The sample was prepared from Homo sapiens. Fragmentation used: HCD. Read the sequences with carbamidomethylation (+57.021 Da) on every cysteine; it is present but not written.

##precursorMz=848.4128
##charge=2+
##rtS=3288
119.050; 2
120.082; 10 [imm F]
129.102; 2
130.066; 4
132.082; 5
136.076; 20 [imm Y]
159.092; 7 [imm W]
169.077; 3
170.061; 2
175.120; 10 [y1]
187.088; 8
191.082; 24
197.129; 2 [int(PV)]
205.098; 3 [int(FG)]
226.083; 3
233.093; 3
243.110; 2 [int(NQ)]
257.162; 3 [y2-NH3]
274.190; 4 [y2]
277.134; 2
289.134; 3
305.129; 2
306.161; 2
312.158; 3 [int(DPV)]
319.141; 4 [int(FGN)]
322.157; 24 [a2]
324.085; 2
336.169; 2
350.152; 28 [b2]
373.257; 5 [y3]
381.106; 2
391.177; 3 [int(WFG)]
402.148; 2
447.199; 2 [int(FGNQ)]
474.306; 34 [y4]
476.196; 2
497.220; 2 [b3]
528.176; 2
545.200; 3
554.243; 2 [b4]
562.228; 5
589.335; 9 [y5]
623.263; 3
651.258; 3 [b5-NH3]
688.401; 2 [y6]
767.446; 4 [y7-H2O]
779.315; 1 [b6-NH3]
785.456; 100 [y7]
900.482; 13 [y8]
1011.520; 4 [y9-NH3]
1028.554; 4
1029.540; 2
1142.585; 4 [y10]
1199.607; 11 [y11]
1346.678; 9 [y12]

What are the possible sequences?
YWFGNQDPVDTVVR, 0.98

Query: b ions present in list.
b2, b3 and b4.

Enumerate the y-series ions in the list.
y1, y2, y3, y4, y5, y6, y7, y8, y10, y11 and y12.

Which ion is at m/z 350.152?
The peak at m/z 350.152 belongs to b2, i.e. the first 2 residues (YW), charge 1+.

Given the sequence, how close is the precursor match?
Expected m/z 848.4099; deviation +3.4 ppm.